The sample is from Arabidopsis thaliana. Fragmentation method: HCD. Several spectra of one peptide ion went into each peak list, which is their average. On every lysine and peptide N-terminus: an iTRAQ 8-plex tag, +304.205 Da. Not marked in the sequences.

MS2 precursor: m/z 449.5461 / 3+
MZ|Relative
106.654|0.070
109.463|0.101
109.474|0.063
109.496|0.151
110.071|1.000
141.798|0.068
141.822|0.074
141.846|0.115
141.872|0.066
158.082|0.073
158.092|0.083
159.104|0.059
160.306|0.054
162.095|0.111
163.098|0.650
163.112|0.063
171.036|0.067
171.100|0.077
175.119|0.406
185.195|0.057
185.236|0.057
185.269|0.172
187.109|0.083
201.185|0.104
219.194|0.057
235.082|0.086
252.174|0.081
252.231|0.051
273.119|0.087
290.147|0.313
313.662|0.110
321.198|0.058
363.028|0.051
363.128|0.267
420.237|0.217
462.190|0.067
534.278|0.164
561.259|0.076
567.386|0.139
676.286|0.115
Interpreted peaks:
y1 +R 175.119
y2 +D 290.147
y4 +GD 462.190
y5 +V 561.259
y6 +D 676.286
b1 +D 420.237
b2 +N 534.278
y1-NH3 158.092
y2-NH3 273.119
Imm-H 110.071
Top candidate: DNHDVGDDR
Conf.: 0.99
Modified residues: only the fixed ones
Chemical formula: C46[13C]7H83N18[15N]O22
Calculated mass: 1345.6165 Da
Cleavages seen: 7 of 8
Protein: Phosphoglucan, water dikinase, chloroplastic (GWD3, Q6ZY51)
Protein positions: 191-199
Organism: Arabidopsis thaliana